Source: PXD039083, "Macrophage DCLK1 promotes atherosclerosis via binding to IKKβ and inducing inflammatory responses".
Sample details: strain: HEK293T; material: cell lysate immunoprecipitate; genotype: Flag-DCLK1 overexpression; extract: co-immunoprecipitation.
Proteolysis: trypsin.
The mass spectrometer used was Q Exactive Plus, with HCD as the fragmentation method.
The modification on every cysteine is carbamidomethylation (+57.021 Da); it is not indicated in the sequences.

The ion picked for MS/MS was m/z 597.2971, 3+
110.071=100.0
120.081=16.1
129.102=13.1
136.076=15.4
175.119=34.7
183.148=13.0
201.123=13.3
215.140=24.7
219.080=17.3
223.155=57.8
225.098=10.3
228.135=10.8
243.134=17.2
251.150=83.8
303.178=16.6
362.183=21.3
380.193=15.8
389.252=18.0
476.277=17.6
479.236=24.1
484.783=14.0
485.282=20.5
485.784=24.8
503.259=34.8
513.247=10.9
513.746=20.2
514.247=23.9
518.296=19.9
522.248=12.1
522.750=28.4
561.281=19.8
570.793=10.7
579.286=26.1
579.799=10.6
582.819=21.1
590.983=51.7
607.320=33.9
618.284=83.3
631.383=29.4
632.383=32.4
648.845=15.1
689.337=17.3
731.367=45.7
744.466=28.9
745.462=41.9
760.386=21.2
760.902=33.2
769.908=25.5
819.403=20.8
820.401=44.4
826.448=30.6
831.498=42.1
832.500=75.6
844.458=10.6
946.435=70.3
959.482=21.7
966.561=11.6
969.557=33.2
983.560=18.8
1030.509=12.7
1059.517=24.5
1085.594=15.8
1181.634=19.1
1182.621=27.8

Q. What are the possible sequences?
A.
1. ERFQQAADLIDAEQR [99%]

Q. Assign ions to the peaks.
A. immonium F = 120.08, y1 = 175.12, y2 = 303.18, y4 = 503.26, b4 = 561.28, y5 = 618.28, b5 = 689.34, y6 = 731.37, b6 = 760.39, y7-H2O = 826.45, y7 = 844.46, b8 = 946.44, y8 = 959.48, y9 = 1030.51, b9 = 1059.52

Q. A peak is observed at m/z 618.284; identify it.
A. m/z 618.284 is identified as y5, representing the last 5 residues (DAEQR), charge 1+.

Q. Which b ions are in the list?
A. b4, b5, b6, b8 and b9.

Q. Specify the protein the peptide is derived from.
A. Protein strawberry notch homolog 1 (SBNO1, A3KN83), residues 570 to 584.

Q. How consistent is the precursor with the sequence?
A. The error is -3.4 ppm, given a calculated m/z of 597.2991.